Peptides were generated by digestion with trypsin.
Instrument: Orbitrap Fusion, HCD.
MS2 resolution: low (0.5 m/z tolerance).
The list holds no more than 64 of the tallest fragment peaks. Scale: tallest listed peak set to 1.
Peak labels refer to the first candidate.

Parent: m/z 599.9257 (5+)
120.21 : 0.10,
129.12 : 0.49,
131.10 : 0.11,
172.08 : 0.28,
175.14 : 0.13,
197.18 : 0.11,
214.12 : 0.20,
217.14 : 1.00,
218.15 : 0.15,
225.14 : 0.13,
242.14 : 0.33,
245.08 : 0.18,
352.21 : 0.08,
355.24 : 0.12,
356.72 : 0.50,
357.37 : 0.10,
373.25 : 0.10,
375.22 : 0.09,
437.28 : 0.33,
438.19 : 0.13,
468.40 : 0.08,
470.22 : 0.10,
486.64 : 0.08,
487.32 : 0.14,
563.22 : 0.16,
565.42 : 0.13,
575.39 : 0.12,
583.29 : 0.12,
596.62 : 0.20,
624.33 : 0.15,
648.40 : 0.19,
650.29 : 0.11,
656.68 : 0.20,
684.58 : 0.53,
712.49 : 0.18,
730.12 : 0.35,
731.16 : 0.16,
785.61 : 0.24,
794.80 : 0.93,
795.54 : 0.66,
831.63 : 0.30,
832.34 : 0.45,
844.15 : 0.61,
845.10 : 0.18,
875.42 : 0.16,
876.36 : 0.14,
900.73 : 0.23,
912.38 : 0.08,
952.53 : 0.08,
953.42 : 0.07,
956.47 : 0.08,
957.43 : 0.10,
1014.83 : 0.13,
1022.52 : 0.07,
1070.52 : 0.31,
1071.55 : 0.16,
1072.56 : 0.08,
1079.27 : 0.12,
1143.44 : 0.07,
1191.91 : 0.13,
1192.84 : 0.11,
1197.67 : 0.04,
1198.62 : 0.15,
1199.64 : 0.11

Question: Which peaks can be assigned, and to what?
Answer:
* 175.14 = y1
* 437.28 = y3
* 565.42 = y4
* 712.49 = y5
* 956.47 = y7
* 1070.52 = y8
* 1198.62 = y9
* 730.12 = y11++
* 844.15 = y13++
* 563.22 = y13+++
* 900.73 = y14++
* 957.43 = y15++
* 1014.83 = y16++
* 1143.44 = y18++
* 1191.91 = y19++
* 875.42 = y21+++
* 245.08 = b2
* 373.25 = b3
* 785.61 = y12-H2O++
* 355.24 = b3-H2O
* 217.14 = a2
* 794.80 = y12++ or y19+++
* 596.62 = p-H2O^5
* 120.21 = immonium F
* 438.19 = y3 isotope
* 1071.55 = y8 isotope
* 1199.64 = y9 isotope

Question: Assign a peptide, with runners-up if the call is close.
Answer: MLQIQPEKDIIVEFIKNEDFKYVR
Match confidence: 99%

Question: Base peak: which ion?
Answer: m/z 217.14 is assigned as a2, that is, the first 2 residues (ML), charge 1+, minus CO.

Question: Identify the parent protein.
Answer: Pre-mRNA-splicing factor 38A (Prpf38a, Q4FK66), residues 77 to 100.

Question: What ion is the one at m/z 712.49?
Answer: The ion y5 accounts for m/z 712.49: the last 5 residues (FKYVR), charge 1+.

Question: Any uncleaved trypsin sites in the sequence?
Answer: 3: after K8, K16 and K21.